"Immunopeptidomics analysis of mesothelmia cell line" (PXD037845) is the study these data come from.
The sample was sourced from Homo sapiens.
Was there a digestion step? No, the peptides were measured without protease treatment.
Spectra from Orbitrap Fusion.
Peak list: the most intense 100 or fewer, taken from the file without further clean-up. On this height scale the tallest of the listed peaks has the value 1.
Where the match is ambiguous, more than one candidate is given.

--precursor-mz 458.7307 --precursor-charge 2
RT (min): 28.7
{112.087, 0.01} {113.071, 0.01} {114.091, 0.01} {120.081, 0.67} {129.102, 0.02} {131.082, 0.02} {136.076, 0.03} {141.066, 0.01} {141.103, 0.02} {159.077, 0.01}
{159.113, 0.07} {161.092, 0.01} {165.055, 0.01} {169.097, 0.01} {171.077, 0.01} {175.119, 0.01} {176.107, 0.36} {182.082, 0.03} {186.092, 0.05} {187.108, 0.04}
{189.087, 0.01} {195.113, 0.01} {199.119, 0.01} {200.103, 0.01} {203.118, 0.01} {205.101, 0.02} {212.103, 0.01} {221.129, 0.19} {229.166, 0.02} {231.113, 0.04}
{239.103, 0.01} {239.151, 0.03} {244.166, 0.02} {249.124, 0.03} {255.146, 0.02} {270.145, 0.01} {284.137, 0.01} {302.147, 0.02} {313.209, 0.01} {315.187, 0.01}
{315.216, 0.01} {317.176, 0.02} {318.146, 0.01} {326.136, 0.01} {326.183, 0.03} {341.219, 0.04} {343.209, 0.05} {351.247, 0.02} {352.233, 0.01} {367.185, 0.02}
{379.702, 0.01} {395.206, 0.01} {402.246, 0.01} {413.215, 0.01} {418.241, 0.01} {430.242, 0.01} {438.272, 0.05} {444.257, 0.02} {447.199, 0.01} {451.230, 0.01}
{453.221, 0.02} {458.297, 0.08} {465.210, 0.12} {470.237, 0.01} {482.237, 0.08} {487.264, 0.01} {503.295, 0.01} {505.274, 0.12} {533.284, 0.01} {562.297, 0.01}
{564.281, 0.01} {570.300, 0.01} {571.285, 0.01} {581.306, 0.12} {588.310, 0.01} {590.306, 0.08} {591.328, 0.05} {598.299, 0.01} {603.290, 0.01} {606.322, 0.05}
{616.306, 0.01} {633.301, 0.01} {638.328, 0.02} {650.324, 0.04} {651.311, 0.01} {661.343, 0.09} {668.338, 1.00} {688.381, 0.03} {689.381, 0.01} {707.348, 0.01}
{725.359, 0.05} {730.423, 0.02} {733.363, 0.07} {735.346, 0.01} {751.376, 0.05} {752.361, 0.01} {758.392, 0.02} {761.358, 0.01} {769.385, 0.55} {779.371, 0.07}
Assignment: FTSVRSGY (prob. 0.99)
Modifications: none
Formula: C41H61N11O13
Bond coverage: 7 of 7
From protein: Inactive rhomboid protein 2 (RHBDF2, Q6PJF5)
Location: 222-229
Protein's organism: Homo sapiens
Observed mass: 915.447 Da
Order not shown by the fragments: none
Assigned peaks: {"112.087": "Imm-R-NH3", "120.081": "Imm-F", "136.076": "Imm-Y", "159.113": "int. SV-CO", "161.092": "int. TS-CO", "169.097": "int. SV-H2O", "171.077": "int. TS-H2O", "182.082": "y1", "187.108": "int. SV", "189.087": "int. TS", "221.129": "a2", "231.113": "b2-H2O", "239.103": "y2", "249.124": "b2", "318.146": "b3-H2O", "326.136": "y3", "343.209": "int. SVR", "430.242": "int. SVRS", "444.257": "int. TSVR", "465.210": "y4-NH3", "482.237": "y4", "564.281": "y5-NH3", "581.306": "y5", "591.328": "b5", "650.324": "y6-H2O", "651.311": "y6-NH3", "668.338": "y6", "751.376": "y7-H2O", "752.361": "y7-NH3", "769.385": "y7"}
Probably co-isolated: GTPAGGGFPR [z=2] - b2 159.077, y1 175.119, y5 533.284, y6 590.306, y7 661.343, y8 758.392